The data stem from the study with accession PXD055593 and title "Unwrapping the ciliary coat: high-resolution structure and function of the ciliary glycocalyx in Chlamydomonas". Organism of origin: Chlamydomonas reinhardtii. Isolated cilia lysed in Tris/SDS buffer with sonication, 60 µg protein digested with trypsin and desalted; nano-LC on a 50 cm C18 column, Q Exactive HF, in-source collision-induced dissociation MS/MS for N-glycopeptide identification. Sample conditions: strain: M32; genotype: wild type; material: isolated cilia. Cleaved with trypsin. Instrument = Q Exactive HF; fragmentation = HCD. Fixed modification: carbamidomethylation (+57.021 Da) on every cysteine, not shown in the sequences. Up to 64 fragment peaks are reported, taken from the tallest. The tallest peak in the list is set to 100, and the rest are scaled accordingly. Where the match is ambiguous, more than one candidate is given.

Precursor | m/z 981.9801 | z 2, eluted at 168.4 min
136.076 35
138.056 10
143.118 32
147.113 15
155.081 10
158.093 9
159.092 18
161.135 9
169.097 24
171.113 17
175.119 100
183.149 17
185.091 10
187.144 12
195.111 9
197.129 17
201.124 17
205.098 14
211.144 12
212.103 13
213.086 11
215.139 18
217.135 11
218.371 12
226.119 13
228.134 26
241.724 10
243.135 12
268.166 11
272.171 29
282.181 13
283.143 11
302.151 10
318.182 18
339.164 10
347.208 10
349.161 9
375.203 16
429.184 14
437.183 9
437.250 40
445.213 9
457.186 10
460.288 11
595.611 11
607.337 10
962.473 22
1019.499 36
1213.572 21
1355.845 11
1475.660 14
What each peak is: 136.08 is imm(Y), 143.12 is a2, 155.08 is internal-GP, 158.09 is y1-NH3, 171.11 is b2, 175.12 is y1, 205.10 is internal-FG, 212.10 is internal-PN, 318.18 is b3, 347.21 is a4, 349.16 is internal-HGGP, 375.20 is b4, 437.25 is y3, 457.19 is internal-FDGH, 962.47 is y9, 1019.50 is y10, 1213.57 is y12, 1475.66 is y14
Leading candidate: GLFGIFDGHGGPNAADYVR (99%)
Modifications: none
Formula: C89H127N25O26
Calculated mass: 1961.9384 Da
Bond coverage: 9 of 18
From protein: protein-serine/threonine phosphatase (CHLRE_12g529150v5, A0A2K3D4N8)
Residues: 56-74
Organism: Chlamydomonas reinhardtii
Observed mass: 1961.946 Da
Peptide ends: one end was not made by the enzyme
Order not fixed by the main ion series: G1-L2, F6-D7, G8-H9, G11-D16, Y17-V18